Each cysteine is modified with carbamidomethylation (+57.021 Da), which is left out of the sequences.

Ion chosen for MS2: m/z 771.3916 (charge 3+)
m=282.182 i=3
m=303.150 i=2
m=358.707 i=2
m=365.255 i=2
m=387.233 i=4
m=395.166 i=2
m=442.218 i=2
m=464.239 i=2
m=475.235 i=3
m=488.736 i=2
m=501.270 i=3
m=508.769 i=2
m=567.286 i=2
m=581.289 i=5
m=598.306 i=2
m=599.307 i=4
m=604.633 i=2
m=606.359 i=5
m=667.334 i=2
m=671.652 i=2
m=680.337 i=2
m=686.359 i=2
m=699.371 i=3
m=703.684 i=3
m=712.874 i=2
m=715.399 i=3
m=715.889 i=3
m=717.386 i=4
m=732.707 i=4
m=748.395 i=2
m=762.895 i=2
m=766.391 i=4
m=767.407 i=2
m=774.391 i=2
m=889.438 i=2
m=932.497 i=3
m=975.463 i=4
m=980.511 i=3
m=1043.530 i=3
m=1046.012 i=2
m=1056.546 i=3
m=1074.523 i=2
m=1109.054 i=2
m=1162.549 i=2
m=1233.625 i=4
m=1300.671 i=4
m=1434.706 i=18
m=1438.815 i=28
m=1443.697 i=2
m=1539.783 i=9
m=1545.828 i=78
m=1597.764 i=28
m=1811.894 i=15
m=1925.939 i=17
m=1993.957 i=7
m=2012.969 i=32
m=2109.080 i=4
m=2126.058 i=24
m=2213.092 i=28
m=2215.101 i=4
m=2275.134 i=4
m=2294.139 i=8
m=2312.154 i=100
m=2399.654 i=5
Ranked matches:
1) VSLSNK(+86.04)YTTASVSDGLQHYR: 90%
Modified residues: hydroxyisobutyrylation on K6
Precursor error: +3.7 ppm
Cleavages seen: 14 of 19
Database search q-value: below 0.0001
Precursor neutral mass: 2311.153 Da
Peak labels: 282.182 (b_3-H2O); 475.235 (y_3); 501.270 (b_5); 581.289 (y_10++); 667.334 (y_12++); 699.371 (y_5-NH3); 712.874 (b_13++); 715.399 (b_6); 975.463 (y_8); 1074.523 (y_9); 1434.706 (y_13); 1539.783 (b_14); 1597.764 (y_14); 1811.894 (y_15); 1925.939 (y_16); 2012.969 (y_17); 2126.058 (y_18); 2213.092 (y_19); 2312.154 (precursor)

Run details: The sample under study is from Mus musculus. Recorded for this sample: material: kidney. The peptides result from digestion with trypsin. Acquired on timsTOF Pro. Fragments with a clear isotope pattern were recalculated as singly charged ions.